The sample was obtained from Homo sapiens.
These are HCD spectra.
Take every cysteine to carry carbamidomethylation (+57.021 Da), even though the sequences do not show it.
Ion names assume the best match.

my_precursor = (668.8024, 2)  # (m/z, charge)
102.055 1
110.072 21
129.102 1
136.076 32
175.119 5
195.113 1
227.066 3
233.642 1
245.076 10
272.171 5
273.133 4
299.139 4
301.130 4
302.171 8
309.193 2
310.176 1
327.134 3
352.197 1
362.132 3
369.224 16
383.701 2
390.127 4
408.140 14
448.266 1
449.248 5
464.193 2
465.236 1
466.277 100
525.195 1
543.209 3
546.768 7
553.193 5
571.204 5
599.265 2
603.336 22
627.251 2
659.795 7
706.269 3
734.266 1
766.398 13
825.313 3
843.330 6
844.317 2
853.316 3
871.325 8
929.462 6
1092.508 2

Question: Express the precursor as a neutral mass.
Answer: Neutral mass = 2 × (m/z − 1.00728) = 1335.590 Da.

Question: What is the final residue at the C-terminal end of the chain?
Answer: R (arginine).

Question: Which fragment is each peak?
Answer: 102.055 = a1, 110.072 = immonium H, 136.076 = immonium Y, 175.119 = y1, 195.113 = PP internal, 227.066 = b2-H2O, 245.076 = b2, 272.171 = y2, 273.133 = YH-CO internal, 299.139 = YY-CO internal, 301.130 = YH internal, 302.171 = y5^2+, 327.134 = YY internal, 352.197 = y3-NH3, 369.224 = y3, 383.701 = y6^2+, 390.127 = b3-H2O, 408.140 = b3, 448.266 = y4-H2O, 449.248 = y4-NH3, 464.193 = YYH internal, 465.236 = y7^2+, 466.277 = y4, 543.209 = a4, 546.768 = y8^2+, 553.193 = b4-H2O, 571.204 = b4, 603.336 = y5, 627.251 = YYYH internal, 659.795 = prec-H2O^2+, 706.269 = a5, 734.266 = b5, 766.398 = y6, 843.330 = a6, 853.316 = b6-H2O, 871.325 = b6, 929.462 = y7

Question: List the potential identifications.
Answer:
#1 EDYYYHPPPR (very strong)

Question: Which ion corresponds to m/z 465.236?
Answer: What appears at m/z 465.236 is y7^2+, namely the last 7 residues (YYHPPPR), charge 2+.

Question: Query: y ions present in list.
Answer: y1, y2, y3, y4, y5, y6, y7 and y8.

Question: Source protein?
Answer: Heterogeneous nuclear ribonucleoprotein R (HNRNPR, O43390), residues 432 to 441.

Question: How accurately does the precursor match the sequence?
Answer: Error in ppm: +1.4 (calculated m/z 668.8015).